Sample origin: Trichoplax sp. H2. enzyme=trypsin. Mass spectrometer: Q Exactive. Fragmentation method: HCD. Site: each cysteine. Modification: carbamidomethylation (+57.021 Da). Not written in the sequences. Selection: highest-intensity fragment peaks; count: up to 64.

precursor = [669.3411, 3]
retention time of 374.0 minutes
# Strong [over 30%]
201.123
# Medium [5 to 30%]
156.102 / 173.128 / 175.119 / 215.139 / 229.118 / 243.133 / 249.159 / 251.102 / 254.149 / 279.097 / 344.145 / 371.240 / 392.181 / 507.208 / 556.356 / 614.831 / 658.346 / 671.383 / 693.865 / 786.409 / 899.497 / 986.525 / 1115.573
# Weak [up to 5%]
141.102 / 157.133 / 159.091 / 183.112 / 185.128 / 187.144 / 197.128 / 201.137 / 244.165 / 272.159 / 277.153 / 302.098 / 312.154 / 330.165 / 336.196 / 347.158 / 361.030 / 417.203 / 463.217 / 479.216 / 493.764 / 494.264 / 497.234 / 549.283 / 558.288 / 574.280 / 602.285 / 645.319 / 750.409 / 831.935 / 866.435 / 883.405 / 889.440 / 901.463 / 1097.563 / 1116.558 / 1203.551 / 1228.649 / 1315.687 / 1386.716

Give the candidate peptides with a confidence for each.
DIDYLASLESLDN[Deamidated]GKPVR (confidence 0.99)

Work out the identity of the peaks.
[(157.133, "internal LA-CO"), (175.119, "y1"), (185.128, "internal LA"), (197.128, "internal PV"), (201.123, "a2"), (215.139, "internal LE-CO"), (229.118, "b2"), (243.133, "internal LE"), (249.159, "internal YL-CO"), (251.102, "internal DY-CO"), (254.149, "internal LAS-H2O"), (272.159, "internal LAS"), (277.153, "internal YL"), (279.097, "internal DY"), (312.154, "internal SLE-H2O"), (330.165, "internal SLE"), (336.196, "y6++"), (344.145, "b3"), (371.240, "y3"), (392.181, "internal IDY"), (463.217, "internal DYLA"), (479.216, "a4"), (493.764, "y9++"), (494.264, "y9++ M+1"), (507.208, "b4"), (549.283, "y10-H2O++"), (556.356, "y5"), (558.288, "y10++"), (602.285, "b5-H2O"), (614.831, "y11++"), (658.346, "y12++"), (671.383, "y6"), (693.865, "y13++"), (750.409, "y14++"), (786.409, "y7"), (831.935, "y15++"), (899.497, "y8"), (986.525, "y9"), (1097.563, "y10-H2O"), (1115.573, "y10"), (1228.649, "y11"), (1315.687, "y12"), (1386.716, "y13")]

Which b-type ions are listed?
b2, b3 and b4.

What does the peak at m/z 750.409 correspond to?
Identity of m/z 750.409: y14++ - the last 14 residues (LASLESLDNGKPVR), charge 2+.

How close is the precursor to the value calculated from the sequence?
The m/z should be 669.3407 in theory, so the error is +0.5 ppm.